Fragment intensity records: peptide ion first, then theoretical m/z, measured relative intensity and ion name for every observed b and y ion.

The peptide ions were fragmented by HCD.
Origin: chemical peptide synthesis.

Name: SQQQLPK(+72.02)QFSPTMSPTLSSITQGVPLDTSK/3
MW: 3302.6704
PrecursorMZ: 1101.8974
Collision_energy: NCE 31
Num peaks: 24
147.11 9 y1
216.10 5 b2
335.19 6 y3
450.22 8 y4
472.22 10 b4
523.28 2 y10++
585.30 26 b5
660.36 100 y6
759.42 11 y7
816.45 37 y8
822.45 12 y16++
882.47 12 b7
944.50 2 y9
1030.53 10 y20++
1045.55 20 y10
1157.59 9 b9
1158.64 6 y11
1244.62 8 b22++
1244.63 8 b10
1245.67 13 y12
1332.70 6 y13
1573.77 3 b13
1643.89 4 y16
1660.80 3 b14

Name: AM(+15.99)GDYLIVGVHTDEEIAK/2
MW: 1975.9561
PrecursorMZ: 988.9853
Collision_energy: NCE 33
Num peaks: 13
147.11 29 y1
218.15 39 y2
219.08 34 b2
331.23 16 y3
391.13 42 b4
554.19 19 b5
667.28 27 b6
780.36 24 b7
805.39 17 y7
942.45 48 y8
1098.54 79 y10
1197.61 100 y11
1310.70 59 y12

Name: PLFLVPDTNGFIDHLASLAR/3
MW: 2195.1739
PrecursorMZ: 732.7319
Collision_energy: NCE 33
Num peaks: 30
175.12 18 y1
211.14 63 b2
246.16 3 y2
358.21 76 b3
359.24 4 y3
384.23 6 y7++
441.74 3 y8++
446.27 10 y4
471.30 40 b4
517.31 24 y5
570.36 8 b5
571.82 3 y10++
600.33 4 y11++
630.39 18 y6
657.35 6 y12++
707.88 20 y13++
765.39 6 y14++
767.45 37 y7
813.92 100 y15++
863.45 20 y16++
882.48 35 y8
883.49 15 b8
995.56 31 y9
1142.63 13 y10
1199.65 19 y11
1313.70 6 y12
1314.71 5 b12
1414.74 7 y13
1529.77 6 y14
1626.82 16 y15

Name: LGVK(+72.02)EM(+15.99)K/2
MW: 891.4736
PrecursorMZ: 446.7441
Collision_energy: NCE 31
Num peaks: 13
147.11 20 y1
171.11 34 b2
235.65 1 b4++
270.18 6 b3
294.15 26 y2
312.16 2 y4++
361.69 23 y5++
423.19 19 y3
470.30 5 b4
599.34 6 b5
623.31 55 y4
722.38 23 y5
779.40 100 y6

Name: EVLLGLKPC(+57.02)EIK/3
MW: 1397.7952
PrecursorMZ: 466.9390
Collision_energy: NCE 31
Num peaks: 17
147.11 71 y1
195.12 3 y3++
229.12 29 b2
260.20 51 y2
323.67 1 y5++
342.20 28 b3
387.71 37 y6++
444.25 14 y7++
472.77 83 y8++
529.31 100 y9++
549.27 3 y4
585.85 33 y10++
635.38 5 y11++
646.32 84 y5
774.42 15 y6
850.54 5 b8
944.52 12 y8

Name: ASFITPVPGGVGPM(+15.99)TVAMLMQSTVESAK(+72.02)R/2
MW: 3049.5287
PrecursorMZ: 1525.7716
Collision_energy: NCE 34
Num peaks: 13
175.12 77 y1
306.14 52 b3
520.28 49 b5
533.30 33 y4
662.35 27 y5
949.49 81 y8
1077.55 45 y9
1168.08 95 y22++
1208.59 99 y10
1321.68 45 y11
1452.72 69 y12
1523.76 100 y13
1622.82 35 y14

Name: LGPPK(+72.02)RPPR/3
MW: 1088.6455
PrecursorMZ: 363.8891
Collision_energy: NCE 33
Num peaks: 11
171.11 14 b2
175.12 26 y1
272.17 2 y2
363.22 7 y5++
369.22 26 y3
411.75 95 y6++
460.28 48 y7++
488.79 100 y8++
525.33 2 y4
725.44 3 y5
822.49 10 y6

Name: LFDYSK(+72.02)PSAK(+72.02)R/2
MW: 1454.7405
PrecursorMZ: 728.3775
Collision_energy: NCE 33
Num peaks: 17
175.12 18 y1
261.16 11 b2
315.68 1 y5++
375.24 3 y2
376.19 23 b3
415.74 2 y6++
446.27 2 y3
533.30 5 y4
539.25 1 b4
626.28 1 b5
630.36 100 y5
830.47 17 y6
917.51 37 y7
923.45 1 b7
1080.57 20 y8
1195.60 38 y9
1342.66 4 y10

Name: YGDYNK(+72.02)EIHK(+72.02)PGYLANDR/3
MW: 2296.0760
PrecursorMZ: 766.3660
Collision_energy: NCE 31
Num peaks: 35
175.12 42 y1
221.09 29 b2
290.15 5 y2
336.12 41 b3
376.19 1 y6++
404.19 6 y3
453.23 16 y8++
475.23 22 y4
499.18 1 b4
553.29 2 y9++
588.31 14 y5
613.23 4 b5
621.81 10 y10++
678.36 7 y11++
742.88 1 y12++
751.37 9 y6
808.39 15 y7
813.34 3 b6
842.94 8 y13++
899.96 5 y14++
905.45 100 y8
942.38 2 b7
947.45 1 b15++
981.49 2 y15++
1004.48 1 b16++
1039.00 7 y16++
1055.47 1 b8
1067.51 6 y17++
1105.56 22 y9
1192.53 2 b9
1242.62 10 y10
1355.71 1 y11
1392.64 1 b10
1484.75 5 y12
1546.72 1 b12